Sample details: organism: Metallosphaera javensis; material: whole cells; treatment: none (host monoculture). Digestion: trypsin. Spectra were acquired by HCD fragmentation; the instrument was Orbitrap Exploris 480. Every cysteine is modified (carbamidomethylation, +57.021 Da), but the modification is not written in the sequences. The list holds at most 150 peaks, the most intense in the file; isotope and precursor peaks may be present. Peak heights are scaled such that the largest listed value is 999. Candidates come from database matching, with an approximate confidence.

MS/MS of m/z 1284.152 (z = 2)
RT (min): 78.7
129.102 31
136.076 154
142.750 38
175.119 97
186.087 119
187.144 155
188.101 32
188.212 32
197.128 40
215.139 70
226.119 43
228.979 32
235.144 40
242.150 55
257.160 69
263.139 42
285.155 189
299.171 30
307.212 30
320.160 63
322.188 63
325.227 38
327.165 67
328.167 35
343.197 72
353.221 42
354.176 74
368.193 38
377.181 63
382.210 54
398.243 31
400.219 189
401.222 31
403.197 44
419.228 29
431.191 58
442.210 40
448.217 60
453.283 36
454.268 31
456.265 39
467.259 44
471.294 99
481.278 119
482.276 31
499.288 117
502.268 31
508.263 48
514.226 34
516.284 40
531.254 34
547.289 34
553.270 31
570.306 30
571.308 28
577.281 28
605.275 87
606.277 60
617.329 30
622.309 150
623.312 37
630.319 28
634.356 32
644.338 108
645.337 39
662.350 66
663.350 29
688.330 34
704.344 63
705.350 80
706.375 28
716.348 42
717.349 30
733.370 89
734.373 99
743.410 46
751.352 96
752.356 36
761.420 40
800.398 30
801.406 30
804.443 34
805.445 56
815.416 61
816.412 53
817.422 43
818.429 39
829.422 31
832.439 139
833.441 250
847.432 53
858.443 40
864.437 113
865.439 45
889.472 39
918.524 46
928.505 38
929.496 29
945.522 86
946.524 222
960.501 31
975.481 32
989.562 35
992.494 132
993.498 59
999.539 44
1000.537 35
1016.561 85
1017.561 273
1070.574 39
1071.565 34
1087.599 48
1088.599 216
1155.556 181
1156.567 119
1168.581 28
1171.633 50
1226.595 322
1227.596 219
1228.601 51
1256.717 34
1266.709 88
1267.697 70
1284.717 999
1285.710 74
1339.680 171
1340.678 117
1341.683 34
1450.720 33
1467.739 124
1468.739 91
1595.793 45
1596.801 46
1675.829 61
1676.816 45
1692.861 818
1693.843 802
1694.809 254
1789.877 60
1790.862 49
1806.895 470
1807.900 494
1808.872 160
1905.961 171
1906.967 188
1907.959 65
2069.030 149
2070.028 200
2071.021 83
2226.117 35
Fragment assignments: y1 +R = 175.119, y2 +F = 322.188, y3 +W = 508.263, y4 +N = 622.309, y5 +E = 751.352, y6 +L = 864.437, y7 +Q = 992.494, y8 +Y = 1155.556, y9 +A = 1226.595, y10 +I = 1339.680, y11 +Q = 1467.739, y11²⁺ = 734.373, y12 +Q = 1595.793, y13 +P = 1692.861, y14 +N = 1806.895, y15 +V = 1905.961, y16 +Y = 2069.030, b2 +TI = 215.139, b3 +Q = 343.197, b4 +G = 400.219, b5 +V = 499.288, b6 +Y = 662.350, b7 +V = 761.420, y11-NH3 = 1450.720, y13-NH3 = 1675.829, y14-NH3 = 1789.877, y19-NH3²⁺ = 1168.581, b2-H2O = 197.128, b4-H2O = 382.210, b5-H2O = 481.278, b6-H2O = 644.338, b7-H2O = 743.410, b8-NH3 = 858.443, a2 = 187.144, a5 = 471.294, a6 = 634.356, internal QG = 186.087, internal PQ = 226.119, internal VY-CO = 235.144, internal IQ = 242.150, internal VY = 263.139, internal QGV = 285.155, internal IQG = 299.171, internal GVY = 320.160, internal PQQ = 354.176, internal YVN = 377.181, internal IQGV = 398.243, internal GVYV = 419.228, internal QGVY = 448.217, internal PQQI = 467.259, immonium Y = 136.076, b4 M+1 = 401.222, y4 M+1 = 623.312, b6-H2O M+1 = 645.337, b6 M+1 = 663.350, y5 M+1 = 752.356, y6 M+1 = 865.439, y7 M+1 = 993.498, y8 M+1 = 1156.567, y9 M+1 = 1227.596, y9 M+2 = 1228.601, y10 M+1 = 1340.678, y10 M+2 = 1341.683, y11 M+1 = 1468.739, y12 M+1 = 1596.801, y14 M+1 = 1807.900, y15 M+1 = 1906.967, y15 M+2 = 1907.959, y16 M+1 = 2070.028, y16 M+2 = 2071.021
Candidates:
1. TIQGVYVNPQQIAYQLENWFR - high
PTMs: none; Chemical formula: C119H175N31O33; Matched intensity: 54%; Bonds covered: 19 of 20; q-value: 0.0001; Precursor neutral mass: 2566.289 Da; Residues the ladder does not order: T1-I2